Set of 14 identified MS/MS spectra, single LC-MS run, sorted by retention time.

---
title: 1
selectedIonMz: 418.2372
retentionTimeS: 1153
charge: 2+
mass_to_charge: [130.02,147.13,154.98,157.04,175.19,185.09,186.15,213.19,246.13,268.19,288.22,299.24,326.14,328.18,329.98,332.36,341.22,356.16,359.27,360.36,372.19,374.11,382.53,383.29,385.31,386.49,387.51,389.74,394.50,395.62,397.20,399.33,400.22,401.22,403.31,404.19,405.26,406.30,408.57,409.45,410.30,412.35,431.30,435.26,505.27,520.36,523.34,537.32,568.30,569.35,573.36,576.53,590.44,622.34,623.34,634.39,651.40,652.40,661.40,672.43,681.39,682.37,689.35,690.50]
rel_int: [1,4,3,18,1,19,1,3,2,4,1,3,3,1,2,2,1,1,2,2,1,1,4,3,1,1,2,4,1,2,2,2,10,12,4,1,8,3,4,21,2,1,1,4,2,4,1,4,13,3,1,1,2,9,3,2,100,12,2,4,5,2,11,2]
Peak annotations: y1 147.13, y2 246.13, y4 537.32, y5 651.40, b2 185.09, b3 299.24, b5 590.44, b6 689.35, y4-NH3 520.36, b6-NH3 672.43, a2 157.04, a6 661.40, precursor-H2O^2+ 409.45, y5 13C 652.40, b6 13C 690.50
Call: AINQYVK
P(correct): 99%
Close rivals: n/a
Theoretical neutral mass: 834.4600 Da
Intensity explained: 59%
Bonds covered: 4 of 6

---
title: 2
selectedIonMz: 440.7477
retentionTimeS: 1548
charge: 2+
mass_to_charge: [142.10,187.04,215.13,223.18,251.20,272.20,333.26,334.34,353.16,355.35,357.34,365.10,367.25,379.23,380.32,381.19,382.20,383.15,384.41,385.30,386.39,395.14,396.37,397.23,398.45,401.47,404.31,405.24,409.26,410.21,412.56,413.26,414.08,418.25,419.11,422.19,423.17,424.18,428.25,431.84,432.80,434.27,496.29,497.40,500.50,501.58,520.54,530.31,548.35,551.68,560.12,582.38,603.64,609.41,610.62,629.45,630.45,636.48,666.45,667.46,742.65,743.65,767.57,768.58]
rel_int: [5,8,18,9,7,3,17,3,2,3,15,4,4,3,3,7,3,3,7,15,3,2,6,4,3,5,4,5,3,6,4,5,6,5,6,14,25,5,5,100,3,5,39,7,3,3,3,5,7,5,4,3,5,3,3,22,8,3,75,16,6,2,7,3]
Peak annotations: y3 333.26, y4 496.29, y5 609.41, y6 666.45, b2 215.13, b3 272.20, b4 385.30, b5 548.35, b4-H2O 367.25, b5-H2O 530.31, a4 357.34, precursor-H2O^2+ 431.84, b4 13C 386.39, y4 13C 497.40, y6 13C 667.46
Call: LTGIYGTR
P(correct): 99%
Close rivals: n/a
Theoretical neutral mass: 879.4814 Da
Intensity explained: 55%
Bonds covered: 4 of 7

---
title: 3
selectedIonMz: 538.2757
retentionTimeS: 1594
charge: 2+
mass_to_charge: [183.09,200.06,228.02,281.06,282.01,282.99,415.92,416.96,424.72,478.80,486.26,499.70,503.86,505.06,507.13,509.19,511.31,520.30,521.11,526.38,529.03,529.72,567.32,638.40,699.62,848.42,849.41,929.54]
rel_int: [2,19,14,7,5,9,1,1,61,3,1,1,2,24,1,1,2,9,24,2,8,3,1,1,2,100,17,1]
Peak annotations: y8 848.42, y8^2+ 424.72, b2 228.02, a2 200.06, precursor-H2O^2+ 529.03, y8 13C 849.41
Call: NIPLADASM(ox)K
P(correct): 90%
Close rivals: n/a
Theoretical neutral mass: 1074.5379 Da
Intensity explained: 68%
Bonds covered: 1 of 9

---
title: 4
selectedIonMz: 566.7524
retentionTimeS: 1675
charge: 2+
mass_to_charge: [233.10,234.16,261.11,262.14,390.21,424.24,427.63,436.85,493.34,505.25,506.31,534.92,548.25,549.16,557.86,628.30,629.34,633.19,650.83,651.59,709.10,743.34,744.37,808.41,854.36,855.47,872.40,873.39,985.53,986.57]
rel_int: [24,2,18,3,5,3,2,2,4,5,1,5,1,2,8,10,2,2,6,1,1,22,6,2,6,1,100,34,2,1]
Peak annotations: y4 424.24, y6 628.30, y7 743.34, y8 872.40, y9^2+ 493.34, b3 390.21, b4 505.25, a2 233.10, y3 or b2 261.11, precursor-H2O^2+ 557.86, b4 13C 506.31, y6 13C 629.34, y7 13C 744.37, y8 13C 873.39
Call: FIEDGM(ox)YGGK
P(correct): 99%
Close rivals: n/a
Theoretical neutral mass: 1131.4907 Da
Intensity explained: 87%
Bonds covered: 5 of 9

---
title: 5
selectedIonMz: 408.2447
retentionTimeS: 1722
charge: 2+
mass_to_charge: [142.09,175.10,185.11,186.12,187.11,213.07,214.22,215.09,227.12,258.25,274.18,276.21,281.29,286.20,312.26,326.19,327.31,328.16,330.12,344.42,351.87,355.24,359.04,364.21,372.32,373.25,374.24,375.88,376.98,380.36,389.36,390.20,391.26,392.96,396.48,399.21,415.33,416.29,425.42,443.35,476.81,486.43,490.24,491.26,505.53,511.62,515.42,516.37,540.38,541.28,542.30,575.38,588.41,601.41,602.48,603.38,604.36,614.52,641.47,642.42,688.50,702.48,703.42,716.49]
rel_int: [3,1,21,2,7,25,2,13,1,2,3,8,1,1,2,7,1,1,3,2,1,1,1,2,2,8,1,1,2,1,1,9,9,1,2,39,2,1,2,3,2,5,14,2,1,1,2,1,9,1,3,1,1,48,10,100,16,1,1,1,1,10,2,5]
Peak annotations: y2 276.21, y3 391.26, y4 490.24, y5 603.38, y6 716.49, b2 213.07, b3 326.19, b5 540.38, y3-H2O 373.25, a2 185.11, precursor-H2O^2+ 399.21, y4 13C 491.26, b5 13C 541.28, y5 13C 604.36
Call: VLLVDEK
P(correct): 90%
Close rivals: n/a
Theoretical neutral mass: 814.4800 Da
Intensity explained: 61%
Bonds covered: 5 of 6

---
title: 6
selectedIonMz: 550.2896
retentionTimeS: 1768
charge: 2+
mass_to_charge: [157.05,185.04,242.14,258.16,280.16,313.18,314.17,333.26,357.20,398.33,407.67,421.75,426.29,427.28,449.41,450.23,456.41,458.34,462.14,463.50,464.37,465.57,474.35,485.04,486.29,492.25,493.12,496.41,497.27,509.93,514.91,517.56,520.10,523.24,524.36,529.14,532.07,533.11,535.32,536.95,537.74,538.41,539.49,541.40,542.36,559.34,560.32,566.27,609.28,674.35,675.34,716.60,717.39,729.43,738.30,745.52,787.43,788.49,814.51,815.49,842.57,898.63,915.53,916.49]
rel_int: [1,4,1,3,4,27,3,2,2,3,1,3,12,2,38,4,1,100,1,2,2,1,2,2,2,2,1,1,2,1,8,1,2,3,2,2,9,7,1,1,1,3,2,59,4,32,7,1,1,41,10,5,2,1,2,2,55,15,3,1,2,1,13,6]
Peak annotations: y3 333.26, y5 559.34, y5^2+ 280.16, y6 674.35, y7 787.43, y8 915.53, y8^2+ 458.34, y9^2+ 514.91, b2 185.04, b3 313.18, b4 426.29, y8-H2O^2+ 449.41, b5-H2O 523.24, a4 398.33, b4 13C 427.28, y5 13C 560.32, y6 13C 675.34, y7 13C 788.49, y8 13C 916.49
Call: AIQIDPESAR
P(correct): 99%
Close rivals: n/a
Theoretical neutral mass: 1098.5669 Da
Intensity explained: 71%
Bonds covered: 6 of 9

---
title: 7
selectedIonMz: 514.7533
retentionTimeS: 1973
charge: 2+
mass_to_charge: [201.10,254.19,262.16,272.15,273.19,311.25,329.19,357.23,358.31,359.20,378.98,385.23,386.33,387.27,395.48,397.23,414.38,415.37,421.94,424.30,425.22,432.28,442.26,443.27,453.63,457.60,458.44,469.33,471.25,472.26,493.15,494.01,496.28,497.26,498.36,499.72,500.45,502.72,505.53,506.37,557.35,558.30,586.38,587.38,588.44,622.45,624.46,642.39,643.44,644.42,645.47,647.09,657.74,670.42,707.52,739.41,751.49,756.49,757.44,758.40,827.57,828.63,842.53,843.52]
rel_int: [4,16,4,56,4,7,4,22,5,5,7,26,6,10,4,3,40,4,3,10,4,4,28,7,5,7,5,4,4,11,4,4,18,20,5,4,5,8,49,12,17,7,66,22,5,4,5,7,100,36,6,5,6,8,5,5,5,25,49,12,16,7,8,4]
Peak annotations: y2 272.15, y3 387.27, y4 500.45, y5 557.35, y6 670.42, y8 842.53, b4 359.20, b5 472.26, b7 642.39, b8 757.44, y2-H2O 254.19, b8-H2O 739.41, precursor-H2O^2+ 505.53, y5 13C 558.30, b8 13C 758.40, y8 13C 843.52
Call: GEGDLGLDPR
P(correct): 99%
Close rivals: n/a
Theoretical neutral mass: 1027.4934 Da
Intensity explained: 31%
Bonds covered: 6 of 9

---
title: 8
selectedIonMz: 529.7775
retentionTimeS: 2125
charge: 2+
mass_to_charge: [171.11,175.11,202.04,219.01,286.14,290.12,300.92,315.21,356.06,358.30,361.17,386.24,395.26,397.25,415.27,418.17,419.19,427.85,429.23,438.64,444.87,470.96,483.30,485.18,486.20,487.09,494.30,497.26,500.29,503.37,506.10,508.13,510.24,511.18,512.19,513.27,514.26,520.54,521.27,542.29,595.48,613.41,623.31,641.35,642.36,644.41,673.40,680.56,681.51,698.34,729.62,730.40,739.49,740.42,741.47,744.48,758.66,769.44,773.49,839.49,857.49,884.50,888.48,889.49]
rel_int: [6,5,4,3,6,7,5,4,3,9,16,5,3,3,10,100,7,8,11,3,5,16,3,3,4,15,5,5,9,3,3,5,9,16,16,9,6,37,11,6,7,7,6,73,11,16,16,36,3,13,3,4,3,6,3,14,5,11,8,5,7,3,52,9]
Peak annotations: y1 175.11, y2 290.12, y3 361.17, y4 418.17, y6 644.41, y7 773.49, y8 888.48, y9^2+ 494.30, b2 171.11, b3 286.14, b4 415.27, b6 641.35, b7 698.34, b8 769.44, b9 884.50, b4-H2O 397.25, b5-H2O 510.24, b6-H2O 623.31, a5 500.29, a6 613.41, precursor-H2O^2+ 520.54, y4 13C 419.19, b6 13C 642.36, y8 13C 889.49
Call: AVDELIGADR
P(correct): 99%
Close rivals: n/a
Theoretical neutral mass: 1057.5404 Da
Intensity explained: 59%
Bonds covered: 8 of 9

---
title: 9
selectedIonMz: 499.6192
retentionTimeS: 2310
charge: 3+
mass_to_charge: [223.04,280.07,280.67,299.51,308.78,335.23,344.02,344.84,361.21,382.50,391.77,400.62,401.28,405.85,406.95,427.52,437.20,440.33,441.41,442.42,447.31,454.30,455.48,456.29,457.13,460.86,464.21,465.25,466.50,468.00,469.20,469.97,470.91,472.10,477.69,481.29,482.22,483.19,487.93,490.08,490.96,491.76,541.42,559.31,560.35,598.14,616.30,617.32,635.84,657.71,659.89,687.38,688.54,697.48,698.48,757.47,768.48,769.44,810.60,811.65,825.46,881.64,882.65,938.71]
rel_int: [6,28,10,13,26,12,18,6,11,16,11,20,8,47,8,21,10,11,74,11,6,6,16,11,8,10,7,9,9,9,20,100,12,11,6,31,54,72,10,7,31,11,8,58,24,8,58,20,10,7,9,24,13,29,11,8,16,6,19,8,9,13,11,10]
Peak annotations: y3 361.21, y5 559.31, y6 616.30, y6^2+ 308.78, y7 687.38, b7 697.48, b8 810.60, b8^2+ 405.85, b9 881.64, b9^2+ 441.41, b10 938.71, b10^2+ 469.97, b10-H2O^2+ 460.86, y5 13C 560.35, y6 13C 617.32, y7 13C 688.54, b7 13C 698.48, b8 13C 811.65
Call: LGAKDVILAGPTGER
P(correct): 90%
Close rivals: n/a
Theoretical neutral mass: 1495.8358 Da
Intensity explained: 46%
Bonds covered: 5 of 14

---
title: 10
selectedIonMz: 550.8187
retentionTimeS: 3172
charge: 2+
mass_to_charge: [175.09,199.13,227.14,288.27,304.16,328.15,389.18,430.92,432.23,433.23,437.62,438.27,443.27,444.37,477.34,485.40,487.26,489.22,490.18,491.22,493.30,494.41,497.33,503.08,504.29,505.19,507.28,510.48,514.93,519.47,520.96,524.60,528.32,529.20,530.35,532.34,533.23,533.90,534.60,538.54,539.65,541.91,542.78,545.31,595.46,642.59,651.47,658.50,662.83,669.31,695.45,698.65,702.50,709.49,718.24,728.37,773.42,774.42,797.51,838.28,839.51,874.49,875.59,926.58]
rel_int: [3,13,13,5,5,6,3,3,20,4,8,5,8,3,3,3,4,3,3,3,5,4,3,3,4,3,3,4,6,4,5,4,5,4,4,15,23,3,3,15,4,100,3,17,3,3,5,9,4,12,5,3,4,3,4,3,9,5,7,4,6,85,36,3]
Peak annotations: y1 175.09, y2 304.16, y3 432.23, y4 545.31, y5 658.50, y6 773.42, y7 874.49, y7^2+ 437.62, b2 227.14, b3 328.15, b4 443.27, b6 669.31, b7 797.51, b8 926.58, b6-H2O 651.47, a2 199.13, precursor-H2O^2+ 541.91, y3 13C 433.23, y6 13C 774.42, y7 13C 875.59
Call: LITDLIQER
P(correct): 99%
Close rivals: n/a
Theoretical neutral mass: 1099.6237 Da
Intensity explained: 64%
Bonds covered: 7 of 8

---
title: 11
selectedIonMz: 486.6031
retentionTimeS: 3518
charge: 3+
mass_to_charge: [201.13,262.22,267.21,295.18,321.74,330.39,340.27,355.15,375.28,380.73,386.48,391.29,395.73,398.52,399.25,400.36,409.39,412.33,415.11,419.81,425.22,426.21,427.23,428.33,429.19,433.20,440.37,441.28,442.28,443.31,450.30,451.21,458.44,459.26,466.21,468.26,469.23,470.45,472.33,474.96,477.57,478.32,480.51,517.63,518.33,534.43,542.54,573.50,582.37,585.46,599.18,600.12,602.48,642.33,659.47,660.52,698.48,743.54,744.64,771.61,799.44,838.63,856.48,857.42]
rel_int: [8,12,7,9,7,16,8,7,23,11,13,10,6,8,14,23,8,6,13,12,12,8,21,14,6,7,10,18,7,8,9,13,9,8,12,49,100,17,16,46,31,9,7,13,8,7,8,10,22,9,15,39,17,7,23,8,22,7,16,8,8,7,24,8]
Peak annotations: y2 262.22, y3 375.28, y5 602.48, y6 659.47, y6^2+ 330.39, y7^2+ 380.73, b6 698.48, b7 799.44, b7^2+ 400.36, b8 856.48, b11^2+ 599.18, y4-NH3 472.33, y11-H2O^2+ 600.12, b3-NH3 340.27, b7-H2O^2+ 391.29, b8-H2O^2+ 419.81, b10^2+ or y10-H2O^2+ 542.54, b5 or y5-NH3 585.46, y6 13C 660.52, b8 13C 857.42
Call: LQDLDLTGLNISR
P(correct): 99%
Close rivals: n/a
Theoretical neutral mass: 1456.7886 Da
Intensity explained: 33%
Bonds covered: 5 of 12

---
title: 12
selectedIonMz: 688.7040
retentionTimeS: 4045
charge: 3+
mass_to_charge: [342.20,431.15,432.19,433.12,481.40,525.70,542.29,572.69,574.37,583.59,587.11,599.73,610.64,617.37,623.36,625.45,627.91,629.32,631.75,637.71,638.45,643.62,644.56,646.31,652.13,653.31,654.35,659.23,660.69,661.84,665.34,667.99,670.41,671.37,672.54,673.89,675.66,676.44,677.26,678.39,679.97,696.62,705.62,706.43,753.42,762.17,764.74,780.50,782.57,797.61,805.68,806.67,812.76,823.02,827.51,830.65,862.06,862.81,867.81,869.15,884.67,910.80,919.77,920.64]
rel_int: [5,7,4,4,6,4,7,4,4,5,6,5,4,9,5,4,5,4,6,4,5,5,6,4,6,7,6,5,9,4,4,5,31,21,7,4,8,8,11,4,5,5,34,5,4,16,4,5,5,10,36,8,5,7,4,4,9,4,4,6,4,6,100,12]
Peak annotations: y13^2+ 705.62, y14^2+ 762.17, y15^2+ 805.68, y16^2+ 862.06, y17^2+ 919.77, b3 342.20, b5 542.29
Call: IIDLSLPIDDTLAETHAAR
P(correct): 90%
Close rivals: n/a
Theoretical neutral mass: 2063.0899 Da
Intensity explained: 37%
Bonds covered: 5 of 18

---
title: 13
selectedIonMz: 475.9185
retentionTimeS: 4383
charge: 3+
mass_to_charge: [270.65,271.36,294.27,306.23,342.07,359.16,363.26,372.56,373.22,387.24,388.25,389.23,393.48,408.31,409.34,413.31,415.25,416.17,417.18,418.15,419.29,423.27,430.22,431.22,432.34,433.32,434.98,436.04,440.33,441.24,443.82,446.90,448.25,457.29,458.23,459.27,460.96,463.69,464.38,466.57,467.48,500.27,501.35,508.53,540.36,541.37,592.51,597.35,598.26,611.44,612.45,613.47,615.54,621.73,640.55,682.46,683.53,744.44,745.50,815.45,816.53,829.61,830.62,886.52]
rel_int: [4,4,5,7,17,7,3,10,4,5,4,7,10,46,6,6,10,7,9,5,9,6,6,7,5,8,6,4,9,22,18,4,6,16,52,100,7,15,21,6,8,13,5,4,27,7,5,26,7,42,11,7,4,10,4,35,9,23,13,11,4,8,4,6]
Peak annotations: y2 294.27, y4 540.36, y5 611.44, y6 682.46, y6^2+ 342.07, y7 829.61, y7^2+ 415.25, y8^2+ 463.69, y11^2+ 621.73, b5 500.27, b6 597.35, b7 744.44, b8 815.45, b8^2+ 408.31, b9 886.52, b9^2+ 443.82, b5 13C 501.35, y4 13C 541.37, b6 13C 598.26, y5 13C 612.45, y6 13C 683.53, b7 13C 745.50, b8 13C 816.53, y7 13C 830.62
Call: LAEDAPFAAFVFK
P(correct): 99%
Close rivals: n/a
Theoretical neutral mass: 1424.7340 Da
Intensity explained: 47%
Bonds covered: 7 of 12

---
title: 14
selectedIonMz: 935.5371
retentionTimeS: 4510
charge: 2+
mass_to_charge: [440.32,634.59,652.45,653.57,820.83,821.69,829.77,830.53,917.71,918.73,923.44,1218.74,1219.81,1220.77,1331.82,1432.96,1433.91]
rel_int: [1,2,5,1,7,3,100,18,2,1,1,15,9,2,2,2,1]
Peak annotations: y10 1218.74, y14^2+ 829.77, b6 652.45, b6-H2O 634.59, b6 13C 653.57, y10 13C 1219.81
Call: IVPQTLPDLEYLLLSR
P(correct): 90%
Close rivals: n/a
Theoretical neutral mass: 1869.0612 Da
Intensity explained: 77%
Bonds covered: 2 of 15

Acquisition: Sample conditions: run type: fraction series; organism: Methanosaeta and Candidatus Velamenicoccus archaeovorus (enrichment culture); material: cells; medium: methanogenic medium with limonene as carbon source; fraction: gel slice 01. Digest: trypsin. Acquisition details: instrument LTQ Orbitrap Velos, fragmentation CID. Fragment masses are of low resolution, good to about 0.5 m/z.